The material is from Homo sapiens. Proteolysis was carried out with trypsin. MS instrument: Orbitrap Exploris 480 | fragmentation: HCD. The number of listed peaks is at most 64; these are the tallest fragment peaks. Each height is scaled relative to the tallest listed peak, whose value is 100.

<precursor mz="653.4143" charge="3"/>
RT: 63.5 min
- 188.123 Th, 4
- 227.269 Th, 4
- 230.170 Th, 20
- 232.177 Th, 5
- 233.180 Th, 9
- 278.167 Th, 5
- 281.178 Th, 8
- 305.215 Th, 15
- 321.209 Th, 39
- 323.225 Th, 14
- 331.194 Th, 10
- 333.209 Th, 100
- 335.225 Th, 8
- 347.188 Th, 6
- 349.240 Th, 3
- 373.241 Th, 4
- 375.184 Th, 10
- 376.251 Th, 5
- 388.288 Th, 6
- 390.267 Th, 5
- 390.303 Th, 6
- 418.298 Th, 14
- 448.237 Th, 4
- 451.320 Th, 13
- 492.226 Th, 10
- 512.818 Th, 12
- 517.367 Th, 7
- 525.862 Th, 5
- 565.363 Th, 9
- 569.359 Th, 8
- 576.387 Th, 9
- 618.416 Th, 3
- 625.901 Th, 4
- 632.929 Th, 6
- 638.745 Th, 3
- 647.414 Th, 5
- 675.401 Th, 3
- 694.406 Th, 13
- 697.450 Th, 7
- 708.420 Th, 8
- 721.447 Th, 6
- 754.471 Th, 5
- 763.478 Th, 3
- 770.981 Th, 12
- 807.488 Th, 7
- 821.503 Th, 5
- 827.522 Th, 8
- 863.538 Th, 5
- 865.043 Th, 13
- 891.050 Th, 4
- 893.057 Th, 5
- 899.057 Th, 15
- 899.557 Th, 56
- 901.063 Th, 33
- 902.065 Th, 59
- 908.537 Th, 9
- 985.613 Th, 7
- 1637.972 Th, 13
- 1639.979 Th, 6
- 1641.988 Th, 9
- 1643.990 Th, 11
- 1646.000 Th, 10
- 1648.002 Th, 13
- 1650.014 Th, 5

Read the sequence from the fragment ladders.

Precursor (3+) at m/z 653.4143: neutral mass 1957.221 Da.

y series, C-terminal residue first, counted from water plus a proton (19.018):
y1 451.320: +432.302 = K(+304.21)
y2 565.363: +114.043 = N
y3 694.406: +129.043 = E
y4 807.488: +113.082 = L/I
y5 908.537: +101.049 = T
Last y -> MH+ (whole peptide): 1049.69 = a gap of unknown composition

b series, read from the N-terminus, beginning at a proton (1.007):
b1 418.298: +417.291 = L/I with the terminal +304.21
b2 517.367: +99.069 = V
b3 618.416: +101.049 = T

Between the cleavages of b 618.416 and y 908.537, by the precursor mass: 432.28 = K(+304.21)

It matches [TMTpro]-IVTK[TMTpro]TIENK[TMTpro], which is 1957.239 Da by calculation. The mass differences alone cannot distinguish L from I.

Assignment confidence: fairly high, 90%
Assignments:
whole tag: 305.215
b1: 418.298
y3: 694.406
y1: 451.320
y8++: 770.981
b5++: 576.387
y2: 565.363
y5: 908.537
b2: 517.367
y4: 807.488
b7++: 697.450
y7++: 721.447
b6++: 632.929
a1: 390.303
b8++: 754.471
p-H2O+++: 647.414
b4++: 525.862
b3: 618.416